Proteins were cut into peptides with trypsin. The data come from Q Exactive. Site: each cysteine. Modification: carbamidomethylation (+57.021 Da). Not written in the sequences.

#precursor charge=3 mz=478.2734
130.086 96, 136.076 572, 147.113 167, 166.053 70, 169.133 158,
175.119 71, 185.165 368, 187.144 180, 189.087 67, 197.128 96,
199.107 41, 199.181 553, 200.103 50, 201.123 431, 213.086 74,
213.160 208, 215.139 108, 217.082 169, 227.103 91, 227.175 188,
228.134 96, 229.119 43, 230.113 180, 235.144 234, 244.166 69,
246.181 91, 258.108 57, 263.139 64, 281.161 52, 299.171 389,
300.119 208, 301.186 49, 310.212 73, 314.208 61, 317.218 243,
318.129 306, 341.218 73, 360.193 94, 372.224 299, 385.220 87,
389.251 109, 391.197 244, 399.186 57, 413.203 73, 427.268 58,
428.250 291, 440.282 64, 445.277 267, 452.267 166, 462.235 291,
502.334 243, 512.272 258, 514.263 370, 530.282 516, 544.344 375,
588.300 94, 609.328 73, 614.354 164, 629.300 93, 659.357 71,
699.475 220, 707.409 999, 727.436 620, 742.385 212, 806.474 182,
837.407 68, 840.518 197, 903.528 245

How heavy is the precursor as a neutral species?
Evaluating 3 × (m/z − 1.00728) gives 1431.798 Da.

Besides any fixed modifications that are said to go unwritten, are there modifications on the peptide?
No modification to report.

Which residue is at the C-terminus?
Lysine (K)

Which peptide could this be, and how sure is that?
LVTDTPVYVQAVK (99%)

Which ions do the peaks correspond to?
130.086 (y1-17) | 136.076 (imm Y) | 147.113 (y1) | 185.165 (a2) | 213.160 (b2) | 246.181 (y2) | 299.171 (VQA internal) | 300.119 (TDT-18 internal) | 314.208 (b3) | 317.218 (y3) | 318.129 (TDT internal) | 360.193 (PVY internal) | 391.197 (YVQ internal) | 413.203 (DTPV internal) | 427.268 (y4-18) | 428.250 (y4-17) | 445.277 (y4) | 452.267 (y8(2+)) | 462.235 (YVQA internal) | 512.272 (b5-18) | 530.282 (b5) | 544.344 (y5) | 609.328 (b6-18) | 707.409 (y6) | 806.474 (y7) | 903.528 (y8)

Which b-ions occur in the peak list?
b2, b3 and b5.

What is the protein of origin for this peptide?
Nebulin (Neb, A0A571BF58), residues 5616 to 5628.